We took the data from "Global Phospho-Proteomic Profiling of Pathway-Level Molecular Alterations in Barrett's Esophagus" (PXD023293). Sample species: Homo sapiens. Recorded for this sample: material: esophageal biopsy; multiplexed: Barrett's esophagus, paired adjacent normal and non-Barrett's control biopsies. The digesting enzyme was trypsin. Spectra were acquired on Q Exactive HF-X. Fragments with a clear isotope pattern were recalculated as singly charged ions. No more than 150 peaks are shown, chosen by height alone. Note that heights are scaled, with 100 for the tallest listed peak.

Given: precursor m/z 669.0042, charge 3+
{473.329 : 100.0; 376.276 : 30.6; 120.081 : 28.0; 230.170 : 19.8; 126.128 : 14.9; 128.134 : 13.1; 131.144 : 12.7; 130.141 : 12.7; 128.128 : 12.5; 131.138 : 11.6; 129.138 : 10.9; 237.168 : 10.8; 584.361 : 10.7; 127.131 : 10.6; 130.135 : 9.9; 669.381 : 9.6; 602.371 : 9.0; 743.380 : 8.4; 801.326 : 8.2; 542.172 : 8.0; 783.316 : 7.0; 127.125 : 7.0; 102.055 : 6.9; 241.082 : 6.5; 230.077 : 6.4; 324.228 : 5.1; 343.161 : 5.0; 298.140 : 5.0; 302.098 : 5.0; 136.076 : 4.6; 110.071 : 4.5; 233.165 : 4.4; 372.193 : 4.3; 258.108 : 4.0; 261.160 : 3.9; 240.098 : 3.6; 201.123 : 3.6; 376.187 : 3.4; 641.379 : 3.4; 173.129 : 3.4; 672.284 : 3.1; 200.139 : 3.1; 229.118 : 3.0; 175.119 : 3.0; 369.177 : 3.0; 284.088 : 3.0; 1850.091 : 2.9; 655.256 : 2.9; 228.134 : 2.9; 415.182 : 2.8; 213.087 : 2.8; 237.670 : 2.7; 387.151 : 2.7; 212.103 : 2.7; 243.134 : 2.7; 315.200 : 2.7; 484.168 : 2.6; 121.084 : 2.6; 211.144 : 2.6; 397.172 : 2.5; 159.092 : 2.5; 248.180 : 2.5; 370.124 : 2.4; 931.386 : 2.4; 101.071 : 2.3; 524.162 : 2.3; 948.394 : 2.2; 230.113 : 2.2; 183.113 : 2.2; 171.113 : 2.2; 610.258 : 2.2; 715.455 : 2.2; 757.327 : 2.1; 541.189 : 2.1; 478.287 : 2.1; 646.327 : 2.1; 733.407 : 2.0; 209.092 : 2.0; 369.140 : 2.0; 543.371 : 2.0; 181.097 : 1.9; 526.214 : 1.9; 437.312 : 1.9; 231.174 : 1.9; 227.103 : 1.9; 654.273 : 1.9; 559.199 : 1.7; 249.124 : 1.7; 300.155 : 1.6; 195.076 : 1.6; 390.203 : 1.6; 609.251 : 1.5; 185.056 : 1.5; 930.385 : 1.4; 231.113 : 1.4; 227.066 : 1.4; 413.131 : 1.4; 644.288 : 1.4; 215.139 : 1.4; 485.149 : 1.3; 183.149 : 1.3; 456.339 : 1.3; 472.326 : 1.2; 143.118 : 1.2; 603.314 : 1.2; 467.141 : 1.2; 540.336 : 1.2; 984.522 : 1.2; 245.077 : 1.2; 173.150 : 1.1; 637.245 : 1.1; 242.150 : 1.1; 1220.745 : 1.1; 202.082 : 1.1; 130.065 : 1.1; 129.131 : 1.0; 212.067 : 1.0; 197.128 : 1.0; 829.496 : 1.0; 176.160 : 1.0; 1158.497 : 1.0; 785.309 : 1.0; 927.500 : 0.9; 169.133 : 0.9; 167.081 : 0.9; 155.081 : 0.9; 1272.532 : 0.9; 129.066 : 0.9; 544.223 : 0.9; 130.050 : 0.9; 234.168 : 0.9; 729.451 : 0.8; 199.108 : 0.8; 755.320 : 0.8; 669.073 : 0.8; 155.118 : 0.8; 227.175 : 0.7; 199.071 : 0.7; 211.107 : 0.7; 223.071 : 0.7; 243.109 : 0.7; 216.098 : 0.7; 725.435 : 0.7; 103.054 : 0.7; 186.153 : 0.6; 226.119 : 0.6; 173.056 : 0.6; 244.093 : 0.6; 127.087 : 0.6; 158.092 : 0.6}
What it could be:
1) QEEDGLEFLDNLEPK[+229.1629]: 99%
Modified residues: a TMT 6/10/11-plex tag on K15
Share of listed intensity explained: 78%
Backbone bonds with an ion: 11 of 14
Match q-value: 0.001
Protein match: Desmocollin-2 (DSC2, Q02487)
Residues: 876-890
Species: Homo sapiens
Neutral mass: 2003.991 Da
Marked peaks: 101.071 is a1+ | 102.055 is imm E | 120.081 is imm F | 121.084 is imm F 13C | 126.128 is reporter ion | 127.125 is reporter ion | 127.131 is reporter ion | 128.128 is reporter ion | 128.134 is reporter ion | 129.131 is reporter ion | 129.138 is reporter ion | 130.135 is reporter ion | 130.141 is reporter ion | 131.138 is reporter ion | 131.144 is reporter ion | 143.118 is int(GL-CO) | 171.113 is int(GL) | 173.056 is int(DG) | 199.108 is int(EP-CO) | 200.139 is int(NL-CO) | 201.123 is int(LD-CO) | 202.082 is int(DN-CO) | 209.092 is int(EP-H2O) | 215.139 is int(LE-CO) | 227.066 is int(ED-H2O) | 227.103 is int(EP) | 228.134 is int(NL) | 229.118 is int(LD) | 230.077 is int(DN) | 230.113 is a2+ | 230.170 is cleaved tag | 231.174 is cleaved tag 13C | 233.165 is int(FL-CO) | 234.168 is int(FL-CO) 13C | 237.168 is y2++ | 237.670 is y2++ 13C | 240.098 is b2-H2O+ | 241.082 is b2-NH3+ | 243.134 is int(LE) | 245.077 is int(ED) | 258.108 is b2+ | 261.160 is int(FL) | 284.088 is int(EDG-H2O) | 300.155 is int(GLE) | 302.098 is int(EDG) | 343.161 is int(LDN) | 369.140 is b3-H2O+ | 370.124 is b3-NH3+ | 372.193 is int(LEF-H2O) | 376.187 is int(FLD) | 376.276 is y1+ | 387.151 is b3+ | 390.203 is int(LEF) | 415.182 is int(EDGL) | 473.329 is y2+ | 484.168 is b4-H2O+ | 485.149 is b4-NH3+ | 541.189 is b5-H2O+ | 542.172 is b5-NH3+ | 559.199 is b5+ | 584.361 is y3-H2O+ | 602.371 is y3+ | 644.288 is a6+ | 654.273 is b6-H2O+ | 655.256 is b6-NH3+ | 672.284 is b6+ | 715.455 is y4+ | 783.316 is b7-H2O+ | 801.326 is b7+ | 829.496 is y5+ | 927.500 is y6-NH3+ | 930.385 is b8-H2O+ | 948.394 is b8+ | 1158.497 is b10-H2O+ | 1272.532 is b11-H2O+